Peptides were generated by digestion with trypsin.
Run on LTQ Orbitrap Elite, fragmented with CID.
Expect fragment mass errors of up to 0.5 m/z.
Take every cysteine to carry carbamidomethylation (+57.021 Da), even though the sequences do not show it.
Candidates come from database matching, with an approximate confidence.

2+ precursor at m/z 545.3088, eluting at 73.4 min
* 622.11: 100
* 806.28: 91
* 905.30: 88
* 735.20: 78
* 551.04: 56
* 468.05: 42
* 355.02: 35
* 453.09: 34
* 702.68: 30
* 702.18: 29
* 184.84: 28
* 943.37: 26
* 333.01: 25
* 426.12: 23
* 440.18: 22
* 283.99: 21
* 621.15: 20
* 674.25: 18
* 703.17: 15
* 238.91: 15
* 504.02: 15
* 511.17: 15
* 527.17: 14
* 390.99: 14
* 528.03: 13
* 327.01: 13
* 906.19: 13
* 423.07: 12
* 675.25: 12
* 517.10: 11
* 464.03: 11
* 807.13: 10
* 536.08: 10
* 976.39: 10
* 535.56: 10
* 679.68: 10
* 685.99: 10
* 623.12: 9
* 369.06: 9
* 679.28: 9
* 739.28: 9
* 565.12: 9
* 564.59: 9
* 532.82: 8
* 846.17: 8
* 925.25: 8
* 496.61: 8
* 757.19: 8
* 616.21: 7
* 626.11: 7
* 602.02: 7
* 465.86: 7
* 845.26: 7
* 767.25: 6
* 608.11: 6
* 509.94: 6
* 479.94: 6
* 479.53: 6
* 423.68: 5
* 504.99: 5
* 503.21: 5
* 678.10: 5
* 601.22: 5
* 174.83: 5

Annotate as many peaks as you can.
333.01 -> y2 +WK, 464.03 -> y3 +M, 551.04 -> y4 +S, 622.11 -> y5 +A, 735.20 -> y6 +I, 806.28 -> y7 +A, 905.30 -> y8 +V, 453.09 -> y8^2, 976.39 -> y9 +A, 184.84 -> b2 +IA, 283.99 -> b3 +V, 355.02 -> b4 +A, 468.05 -> b5 +I, 626.11 -> b7 +AS, 757.19 -> b8 +M, 943.37 -> b9 +W, 608.11 -> b7-H2O, 739.28 -> b8-H2O, 925.25 -> b9-H2O, 327.01 -> a4, 440.18 -> a5, 511.17 -> a6, 536.08 -> precursor-H2O^2, 623.12 -> y5+i, 807.13 -> y7+i, 906.19 -> y8+i

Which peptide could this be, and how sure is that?
1. IAVAIASMWK, 99%